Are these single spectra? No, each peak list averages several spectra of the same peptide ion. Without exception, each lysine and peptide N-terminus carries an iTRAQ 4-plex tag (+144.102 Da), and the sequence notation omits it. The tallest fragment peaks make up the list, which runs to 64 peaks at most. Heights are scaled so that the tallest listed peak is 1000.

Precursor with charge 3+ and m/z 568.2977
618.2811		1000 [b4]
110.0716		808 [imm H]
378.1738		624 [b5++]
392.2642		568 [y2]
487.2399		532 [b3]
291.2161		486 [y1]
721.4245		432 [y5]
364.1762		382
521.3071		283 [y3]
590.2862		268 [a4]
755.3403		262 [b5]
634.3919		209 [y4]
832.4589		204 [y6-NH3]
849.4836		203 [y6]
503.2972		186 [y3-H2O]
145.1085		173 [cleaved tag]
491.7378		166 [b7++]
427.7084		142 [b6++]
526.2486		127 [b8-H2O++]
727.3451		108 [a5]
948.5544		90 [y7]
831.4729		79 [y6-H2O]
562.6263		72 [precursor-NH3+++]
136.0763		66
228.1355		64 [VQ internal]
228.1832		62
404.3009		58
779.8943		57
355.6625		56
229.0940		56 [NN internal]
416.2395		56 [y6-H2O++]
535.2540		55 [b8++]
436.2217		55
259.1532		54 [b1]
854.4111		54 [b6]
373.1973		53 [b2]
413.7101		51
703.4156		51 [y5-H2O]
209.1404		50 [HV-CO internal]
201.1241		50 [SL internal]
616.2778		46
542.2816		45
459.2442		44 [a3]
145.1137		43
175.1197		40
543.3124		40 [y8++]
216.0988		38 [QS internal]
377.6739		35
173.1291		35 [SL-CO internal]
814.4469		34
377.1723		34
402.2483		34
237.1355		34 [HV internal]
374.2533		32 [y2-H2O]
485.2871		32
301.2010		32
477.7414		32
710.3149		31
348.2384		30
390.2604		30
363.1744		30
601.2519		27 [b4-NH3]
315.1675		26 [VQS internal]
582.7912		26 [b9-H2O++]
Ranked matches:
1. NNNMHVQSLETK - near certain, 99%
Modified residues: only the fixed ones

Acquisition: The biological source of the sample is Plasmodium falciparum. Spectra were acquired by HCD fragmentation.